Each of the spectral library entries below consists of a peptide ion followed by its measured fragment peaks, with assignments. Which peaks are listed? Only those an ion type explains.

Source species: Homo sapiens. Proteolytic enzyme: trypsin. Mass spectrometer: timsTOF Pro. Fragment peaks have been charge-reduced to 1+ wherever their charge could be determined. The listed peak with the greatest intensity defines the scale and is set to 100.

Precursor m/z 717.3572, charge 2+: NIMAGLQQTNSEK
359.176=21 [b3]
430.215=5 [b4]
470.204=5 [b5-NH3]
477.235=8 [y4]
578.282=11 [y5]
583.291=7 [b6-NH3]
600.315=16 [b6]
689.308=7 [y6-NH3]
706.339=20 [y6]
817.371=9 [y7-NH3]
834.396=34 [y7]
947.484=18 [y8]
1004.508=74 [y9]
1058.517=12 [y10-NH3]
1075.541=81 [y10]
1158.563=8 [b11]
1189.544=6 [y11-NH3]
1206.580=100 [y11]
Match confidence: secure, 99%